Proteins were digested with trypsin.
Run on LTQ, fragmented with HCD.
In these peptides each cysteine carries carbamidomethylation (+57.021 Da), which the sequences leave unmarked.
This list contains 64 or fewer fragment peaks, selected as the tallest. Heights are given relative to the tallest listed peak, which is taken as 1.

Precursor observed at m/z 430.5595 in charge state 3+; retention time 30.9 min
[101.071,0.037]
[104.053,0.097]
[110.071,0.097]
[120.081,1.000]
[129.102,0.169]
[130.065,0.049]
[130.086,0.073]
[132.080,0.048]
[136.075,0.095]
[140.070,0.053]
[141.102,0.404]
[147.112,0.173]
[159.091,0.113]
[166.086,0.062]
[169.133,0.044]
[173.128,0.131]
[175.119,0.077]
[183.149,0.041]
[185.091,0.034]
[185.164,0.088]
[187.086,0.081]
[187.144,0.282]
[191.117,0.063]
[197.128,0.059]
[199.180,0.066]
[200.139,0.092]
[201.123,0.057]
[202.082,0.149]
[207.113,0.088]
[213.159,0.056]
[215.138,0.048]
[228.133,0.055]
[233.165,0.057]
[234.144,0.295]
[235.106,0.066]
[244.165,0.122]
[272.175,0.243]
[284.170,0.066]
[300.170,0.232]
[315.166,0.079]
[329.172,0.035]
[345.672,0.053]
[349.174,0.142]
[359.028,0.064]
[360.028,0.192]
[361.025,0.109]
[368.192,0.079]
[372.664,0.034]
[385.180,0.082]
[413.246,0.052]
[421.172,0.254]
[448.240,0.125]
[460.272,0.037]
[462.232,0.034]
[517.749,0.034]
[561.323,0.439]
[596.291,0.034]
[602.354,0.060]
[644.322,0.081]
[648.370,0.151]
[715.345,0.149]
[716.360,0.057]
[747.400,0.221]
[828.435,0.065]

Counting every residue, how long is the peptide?
Length: 11 residues.

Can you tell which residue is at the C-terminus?
The residue is lysine (K).

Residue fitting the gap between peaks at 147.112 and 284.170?
Measured gap 137.058 versus residue mass 137.059: a match to histidine (H).

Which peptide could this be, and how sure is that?
FSNLIASCLHK (high)

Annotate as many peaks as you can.
120.08: imm. F; 147.11: y1+; 129.10: y1-H2O+; 715.35: y6+; 349.17: y6-H2O++; 110.07: imm. H; 207.11: a2+; 644.32: y5+; 315.17: internal SNL; 130.09: y1-NH3+; 284.17: y2+; 235.11: b2+; 828.44: y7+; 716.36: b7-NH3+; 462.23: b4+

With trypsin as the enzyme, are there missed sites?
Missed cleavages: none.

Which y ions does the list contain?
y1, y2, y5, y6 and y7.

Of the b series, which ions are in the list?
b2 and b4.